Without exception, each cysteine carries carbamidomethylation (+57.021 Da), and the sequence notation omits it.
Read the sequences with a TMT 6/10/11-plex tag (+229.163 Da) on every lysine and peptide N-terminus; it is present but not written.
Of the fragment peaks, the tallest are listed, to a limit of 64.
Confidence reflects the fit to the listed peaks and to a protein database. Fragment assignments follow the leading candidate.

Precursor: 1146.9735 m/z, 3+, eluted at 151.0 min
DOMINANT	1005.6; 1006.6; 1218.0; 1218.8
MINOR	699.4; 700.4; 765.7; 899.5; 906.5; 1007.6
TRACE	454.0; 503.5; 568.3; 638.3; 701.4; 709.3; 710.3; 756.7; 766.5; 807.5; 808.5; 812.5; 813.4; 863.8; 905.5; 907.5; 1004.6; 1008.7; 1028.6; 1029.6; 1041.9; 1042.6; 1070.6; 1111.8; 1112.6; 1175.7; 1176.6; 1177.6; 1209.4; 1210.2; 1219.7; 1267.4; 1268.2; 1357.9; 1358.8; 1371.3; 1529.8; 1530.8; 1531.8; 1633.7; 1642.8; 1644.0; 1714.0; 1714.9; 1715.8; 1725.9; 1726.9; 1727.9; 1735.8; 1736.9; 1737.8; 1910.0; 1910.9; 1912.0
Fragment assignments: y6 699.4, y7 812.5, y9 1028.6, y10 1175.7, y14 1529.8, y14^2 765.7, y16 1725.9, y24^2 1218.0, b4 568.3, b7 807.5, b8 906.5, b9 1005.6, b13 1357.9, b16 1642.8, b17 1714.0, y6+i 700.4, b8+i 907.5, b9+i 1006.6, y9+i 1029.6, b16+i 1644.0
Top candidate: VAPAPAAVVPPTGPGMAPVPTGVFTDIPISNIR (0.90)
Mods: only the fixed ones | Formula: C155[13C]4H257N38[15N]O43S | Calculated monoisotopic mass: 3437.8948 Da | Mass error: +1.1 ppm | Share of listed intensity explained: 55% | Taxon: Homo sapiens | Neutral mass: 3437.899 Da

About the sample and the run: Origin (species): Homo sapiens. Sample details: fraction: 17. Peptides were generated by digestion with trypsin. MS instrument: Orbitrap Fusion Lumos | fragmentation: CID. Fragment masses are of low resolution, good to about 0.5 m/z.